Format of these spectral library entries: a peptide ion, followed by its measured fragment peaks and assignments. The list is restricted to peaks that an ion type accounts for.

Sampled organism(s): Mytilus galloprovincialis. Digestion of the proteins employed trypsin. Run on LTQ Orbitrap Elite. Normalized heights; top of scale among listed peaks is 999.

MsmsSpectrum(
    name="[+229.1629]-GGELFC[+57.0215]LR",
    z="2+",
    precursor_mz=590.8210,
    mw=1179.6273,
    peak_list=[
    (120.081,639,"immonium F"),
    (133.043,242,"immonium C(cam)"),
    (158.092,306,"y1-NH3"),
    (175.119,573,"y1"),
    (230.170,999,"tag ion"),
    (271.177,147,"y2-NH3"),
    (287.191,65,"b1"),
    (421.190,68,"internal LFC[+57.0215]"),
    (431.207,159,"y3-NH3"),
    (473.255,667,"b3"),
    (558.344,197,"a4"),
    (578.275,55,"y4-NH3"),
    (586.340,946,"b4"),
    (595.302,117,"y4"),
    (705.412,306,"a5"),
    (708.384,169,"y5"),
    (733.408,587,"b5"),
    (865.446,339,"a6"),
    (893.440,302,"b6"),
    (1180.632,262,"precursor")
]
)
ID confidence: confident, 99%

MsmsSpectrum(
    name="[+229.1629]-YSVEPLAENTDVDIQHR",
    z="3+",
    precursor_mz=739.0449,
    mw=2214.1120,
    peak_list=[
    (102.055,60,"immonium E"),
    (175.119,110,"y1"),
    (183.149,53,"internal PL-CO"),
    (211.144,35,"internal PL"),
    (230.170,85,"tag ion"),
    (295.152,33,"y2-NH3"),
    (312.178,34,"y2"),
    (365.238,27,"a1"),
    (393.233,71,"b1"),
    (440.238,38,"y3"),
    (480.266,174,"b2"),
    (551.340,53,"a3"),
    (553.320,188,"y4"),
    (561.325,27,"b3-H2O"),
    (579.334,301,"b3"),
    (651.325,28,"y5-NH3"),
    (668.347,132,"y5"),
    (680.382,82,"a4"),
    (708.378,999,"b4"),
    (767.417,115,"y6"),
    (805.433,78,"b5"),
    (865.415,32,"y7-NH3"),
    (882.444,143,"y7"),
    (890.519,34,"a6"),
    (918.516,140,"b6"),
    (983.495,80,"y8"),
    (989.552,79,"b7"),
    (1080.511,24,"y9-NH3"),
    (1097.529,113,"y9"),
    (1118.593,25,"b8"),
    (1297.605,67,"y11")
]
)
ID confidence: confident, 99%

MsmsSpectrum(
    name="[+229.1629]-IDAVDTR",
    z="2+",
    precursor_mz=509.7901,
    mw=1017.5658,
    peak_list=[
    (112.087,35,"immonium R-NH3"),
    (158.093,86,"y1-NH3"),
    (175.119,257,"y1"),
    (189.087,17,"internal DT-CO"),
    (217.083,20,"internal DT"),
    (230.170,294,"tag ion"),
    (258.156,17,"y2-H2O"),
    (259.140,93,"y2-NH3"),
    (276.167,999,"y2"),
    (315.259,71,"a1"),
    (343.255,58,"b1"),
    (374.167,32,"y3-NH3"),
    (391.193,15,"y3"),
    (458.281,254,"b2"),
    (501.322,40,"a3"),
    (529.318,272,"b3"),
    (561.299,155,"y5"),
    (600.391,44,"a4"),
    (628.386,110,"b4"),
    (659.296,16,"y6-NH3"),
    (676.328,57,"y6"),
    (743.414,428,"b5")
]
)
ID confidence: confident, 98%

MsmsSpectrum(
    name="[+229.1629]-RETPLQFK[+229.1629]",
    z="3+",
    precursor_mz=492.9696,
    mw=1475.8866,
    peak_list=[
    (101.070,118,"immonium Q"),
    (102.055,46,"immonium E"),
    (120.081,214,"immonium F"),
    (230.170,513,"tag ion"),
    (339.203,43,"internal PLQ"),
    (376.276,523,"y1"),
    (386.270,67,"b1"),
    (498.286,186,"b2-NH3"),
    (515.317,59,"b2"),
    (523.343,999,"y2"),
    (599.335,465,"b3-NH3"),
    (634.376,343,"y3-NH3"),
    (651.403,501,"y3"),
    (713.414,49,"b4"),
    (764.486,80,"y4"),
    (798.503,329,"a5"),
    (809.470,150,"b5-NH3"),
    (826.500,183,"b5"),
    (861.538,146,"y5"),
    (926.564,87,"a6"),
    (954.549,78,"b6")
]
)
ID confidence: confident, 99%

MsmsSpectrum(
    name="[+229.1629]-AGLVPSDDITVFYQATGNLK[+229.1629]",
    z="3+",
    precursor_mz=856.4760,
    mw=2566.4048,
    peak_list=[
    (120.081,114,"immonium F"),
    (136.076,136,"immonium Y"),
    (230.170,229,"tag ion"),
    (376.275,88,"y1"),
    (415.146,142,"internal PSDD"),
    (471.313,200,"b3"),
    (489.359,97,"y2"),
    (542.389,102,"a4"),
    (570.381,999,"b4"),
    (660.426,105,"y4"),
    (761.470,319,"y5"),
    (832.508,197,"y6"),
    (984.517,773,"b8"),
    (1097.606,211,"b9"),
    (1198.641,193,"b10")
]
)
ID confidence: confident, 99%